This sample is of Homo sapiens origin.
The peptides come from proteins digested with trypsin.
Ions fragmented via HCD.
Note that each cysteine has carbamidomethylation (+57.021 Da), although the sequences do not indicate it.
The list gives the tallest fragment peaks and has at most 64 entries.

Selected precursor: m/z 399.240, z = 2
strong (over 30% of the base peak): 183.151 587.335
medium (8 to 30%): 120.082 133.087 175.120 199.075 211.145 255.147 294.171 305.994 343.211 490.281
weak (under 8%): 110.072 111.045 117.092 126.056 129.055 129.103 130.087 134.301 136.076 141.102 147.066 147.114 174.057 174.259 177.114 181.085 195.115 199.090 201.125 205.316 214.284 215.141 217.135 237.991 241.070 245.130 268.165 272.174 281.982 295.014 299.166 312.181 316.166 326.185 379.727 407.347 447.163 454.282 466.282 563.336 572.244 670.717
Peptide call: PLPFAPR - 99%
Molecular formula: C39H60N10O8 | Calculated mass: 796.4596 Da | Backbone bonds with an ion: 5 of 6 | Protein match: 182 kDa tankyrase-1-binding protein (TNKS1BP1, Q9C0C2) | Taxon: Homo sapiens | Residues the ladder does not order: P1-L2
Fragment matches:
| m/z | ion |
|---|---|
| 120.082 | imm F |
| 175.120 | y1 |
| 183.151 | a2 |
| 211.145 | b2 |
| 217.135 | internal-PF-CO |
| 245.130 | internal-PF |
| 255.147 | y2-NH3 |
| 272.174 | y2 |
| 294.171 | y5++ |
| 316.166 | internal-PFA |
| 326.185 | y3-NH3 |
| 343.211 | y3 |
| 490.281 | y4 |
| 587.335 | y5 |